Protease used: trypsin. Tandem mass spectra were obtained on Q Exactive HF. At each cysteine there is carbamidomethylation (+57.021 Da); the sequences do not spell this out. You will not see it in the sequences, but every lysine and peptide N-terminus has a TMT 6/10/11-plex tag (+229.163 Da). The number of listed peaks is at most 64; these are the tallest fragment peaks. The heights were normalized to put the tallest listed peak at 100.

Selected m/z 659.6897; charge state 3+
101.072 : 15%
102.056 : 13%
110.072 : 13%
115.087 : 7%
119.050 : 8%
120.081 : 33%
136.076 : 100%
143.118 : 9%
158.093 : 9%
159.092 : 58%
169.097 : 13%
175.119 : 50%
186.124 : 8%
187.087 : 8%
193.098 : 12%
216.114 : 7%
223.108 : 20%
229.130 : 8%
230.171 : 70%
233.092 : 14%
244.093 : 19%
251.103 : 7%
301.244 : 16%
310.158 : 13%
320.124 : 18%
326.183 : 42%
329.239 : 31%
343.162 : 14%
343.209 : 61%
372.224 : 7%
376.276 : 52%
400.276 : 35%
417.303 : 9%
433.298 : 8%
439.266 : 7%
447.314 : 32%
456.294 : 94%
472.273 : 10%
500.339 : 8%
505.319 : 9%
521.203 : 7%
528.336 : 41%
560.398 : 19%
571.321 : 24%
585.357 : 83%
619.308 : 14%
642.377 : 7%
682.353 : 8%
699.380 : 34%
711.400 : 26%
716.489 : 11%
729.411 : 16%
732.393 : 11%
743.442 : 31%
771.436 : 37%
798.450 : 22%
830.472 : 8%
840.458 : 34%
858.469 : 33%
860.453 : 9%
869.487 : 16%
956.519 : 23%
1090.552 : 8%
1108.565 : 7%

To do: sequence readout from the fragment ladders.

The neutral mass calculated from the precursor m/z 659.6897 and charge 3+ is 1976.047 Da.

y-ion ladder, read starting at the C-terminus, from H2O plus a proton (19.018):
y1 175.119: +156.101 = R
y3 343.209: +168.090 = perhaps A + P (order unknown)
y4 456.294: +113.085 = L/I
y5 571.321: +115.027 = D
y6 699.380: +128.059 = Q
y7 798.450: +99.070 = V
y8 869.487: +71.037 = A
y9 956.519: +87.032 = S
Last y ion to whole peptide (MH+): 1020.54 = an open gap

b series from the N-terminal end, starting value H+ (1.007):
b1 329.239: +328.232 = V with the terminal +229.16
b2 400.276: +71.037 = A
b3 528.336: +128.060 = Q
b4 585.357: +57.021 = G
b5 771.436: +186.079 = W
b6 858.469: +87.033 = S
b8 1108.565: +250.096 = perhaps S + Y (order unknown)

The complement of y 956.519 lies 163.07 from b 858.469: Y

Sequence with mass gaps: VAQGWSYSAVQDL(168.090 Da)R. Any L could be I.

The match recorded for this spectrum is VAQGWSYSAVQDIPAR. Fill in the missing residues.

168.090: PA, 168.090 by calculation
Peptide mass: 1976.032 Da (calculated).

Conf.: 99%
Matched peaks: 101.072 -> immonium Q, 136.076 -> immonium Y, 158.093 -> y(1)-NH3, 159.092 -> immonium W, 169.097 -> PA internal, 175.119 -> y(1), 223.108 -> SY-CO internal, 229.130 -> y(2)-NH3, 230.171 -> tag ion, 233.092 -> SY-H2O internal, 244.093 -> QD internal, 251.103 -> SY internal, 301.244 -> a(1), 326.183 -> y(3)-NH3, 329.239 -> b(1), 343.162 -> VQD internal, 343.209 -> y(3), 400.276 -> b(2), 439.266 -> y(4)-NH3, 456.294 -> y(4), 500.339 -> a(3), 528.336 -> b(3), 571.321 -> y(5), 585.357 -> b(4), 682.353 -> y(6)-NH3, 699.380 -> y(6), 743.442 -> a(5), 771.436 -> b(5), 798.450 -> y(7), 830.472 -> a(6), 840.458 -> b(6)-H2O, 858.469 -> b(6), 869.487 -> y(8), 956.519 -> y(9), 1090.552 -> b(8)-H2O, 1108.565 -> b(8)